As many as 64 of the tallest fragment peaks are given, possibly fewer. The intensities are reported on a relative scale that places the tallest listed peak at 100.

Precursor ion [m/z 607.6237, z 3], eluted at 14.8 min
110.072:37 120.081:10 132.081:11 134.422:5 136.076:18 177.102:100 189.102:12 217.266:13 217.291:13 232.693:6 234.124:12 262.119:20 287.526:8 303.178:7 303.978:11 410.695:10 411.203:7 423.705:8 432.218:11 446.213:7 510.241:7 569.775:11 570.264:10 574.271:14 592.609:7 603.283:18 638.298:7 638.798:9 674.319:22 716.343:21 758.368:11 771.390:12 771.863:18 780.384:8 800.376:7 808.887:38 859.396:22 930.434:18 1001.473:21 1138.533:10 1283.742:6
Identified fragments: 110.072: imm H, 120.081: imm F, 177.102: a_1, 234.124: a_2, 262.119: b_2, 303.178: y_3, 410.695: b_7²⁺, 432.218: y_4, 446.213: b_8²⁺, 510.241: b_10²⁺, 569.775: y_12²⁺, 574.271: b_11²⁺, 603.283: y_6, 638.298: b_13²⁺, 638.798: b_13²⁺ isotope, 674.319: y_7, 716.343: y_15²⁺, 771.863: y_16-NH3²⁺, 780.384: y_16²⁺, 800.376: y_17-NH3²⁺, 808.887: y_17²⁺, 859.396: y_9, 930.434: y_10, 1001.473: y_11, 1138.533: y_12
What it could be:
  (cam)-FGQGVHHAAGQAGNEAGR [favoured]

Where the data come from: Organism: Homo sapiens. The peptides come from proteins digested with trypsin. Instrument used: Q Exactive. Fragmentation used: HCD.